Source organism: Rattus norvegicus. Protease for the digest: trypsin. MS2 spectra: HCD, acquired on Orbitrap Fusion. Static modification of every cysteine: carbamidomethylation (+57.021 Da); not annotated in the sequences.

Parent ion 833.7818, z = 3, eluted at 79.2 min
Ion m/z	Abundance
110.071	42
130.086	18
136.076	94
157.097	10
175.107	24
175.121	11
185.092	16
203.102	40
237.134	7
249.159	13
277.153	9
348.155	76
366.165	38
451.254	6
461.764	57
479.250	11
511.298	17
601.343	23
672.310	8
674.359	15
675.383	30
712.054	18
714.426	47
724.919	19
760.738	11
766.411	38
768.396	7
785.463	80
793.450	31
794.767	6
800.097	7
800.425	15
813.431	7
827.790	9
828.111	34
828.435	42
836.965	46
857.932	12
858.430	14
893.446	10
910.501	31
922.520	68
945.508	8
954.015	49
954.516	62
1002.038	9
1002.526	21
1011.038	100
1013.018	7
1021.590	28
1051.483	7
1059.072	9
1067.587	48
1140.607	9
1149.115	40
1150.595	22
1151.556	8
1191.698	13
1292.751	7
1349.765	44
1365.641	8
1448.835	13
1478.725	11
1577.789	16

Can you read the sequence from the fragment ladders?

Precursor at m/z 833.7818 and 3+, hence neutral mass 2498.324 Da.

The y ladder begins at 19.018 (water plus a proton) and is read from the C-terminus:
y1 175.121: +156.103 = R
y? 601.343: +426.222 = an unread stretch
y? 714.426: +113.083 = L/I
y? 785.463: +71.037 = A
y? 922.520: +137.057 = H
y? 1021.590: +99.070 = V
y? 1191.698: +170.108 = a gap consistent with A + V, or G + L/I
y? 1292.751: +101.053 = T
y? 1349.765: +57.014 = G
y? 1448.835: +99.070 = V
What remains between the final y ion and the whole peptide (MH+)? 1050.50 = an unread stretch

b fragments, read from the N-terminus, starting with one proton (1.007):
b2 203.102: +202.095 = a gap consistent with A + M, or T + T
b3 366.165: +163.063 = Y
b4 479.250: +113.085 = L/I
b? 1051.483: +572.233 = an unread stretch
b? 1365.641: +314.158 = a gap consistent with K + W
b? 1478.725: +113.084 = L/I
b? 1577.789: +99.064 = V

Joining the ladders at b 1365.641 and y 1191.698: 57.00 = G

Result: <gap 202.095>YL<gap 572.233>VGTGLVHAL<gap 426.222>R, incomplete where a mass is shown. L is written for L/I.

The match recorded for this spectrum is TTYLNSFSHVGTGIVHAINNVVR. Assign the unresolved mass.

TT accounts for the 202.095 gap (calc. 202.095).
NSFSH accounts for the 572.233 gap (calc. 572.234).
NNVV accounts for the 426.222 gap (calc. 426.223).
Total: 2498.303 Da calculated, 2498.324 Da from the precursor.

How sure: 90%
Annotated peaks: 1011.04 is y19 2+; 136.08 is immonium Y; 785.46 is y7; 348.16 is b3-H2O; 922.52 is y8; 954.52 is y18 2+ iso1; 461.76 is y8 2+; 954.02 is y18 2+; 1067.59 is y20 2+; 714.43 is y6; 836.97 is y16 2+; 1349.77 is y13; 110.07 is immonium H; 1149.12 is y21 2+; 203.10 is b2; 366.17 is b3; 766.41 is y21 3+; 793.45 is y15 2+; 910.50 is y17 2+; 675.38 is y13 2+; 1021.59 is y9; 175.11 is a2; 601.34 is y5; 1002.53 is y19-NH3 2+; 724.92 is y14 2+; 712.05 is y20 3+; 511.30 is y9 2+; 1577.79 is b15; 185.09 is b2-H2O; 800.43 is y22 3+ iso1; 858.43 is b16 2+ iso1; 1448.84 is y14; 1191.70 is y11; 249.16 is int(YL-CO); 857.93 is b16 2+; 479.25 is b4; 175.12 is y1; 1478.73 is b14; 157.10 is int(VG); 893.45 is b17 2+; 1002.04 is y19-H2O 2+; 1140.61 is y21-NH3 2+; 277.15 is int(YL); 1059.07 is y20-NH3 2+; 945.51 is y18-NH3 2+; 1365.64 is b13; 800.10 is y22 3+; 1051.48 is b9; 237.13 is int(HV); 1292.75 is y12; 451.25 is a4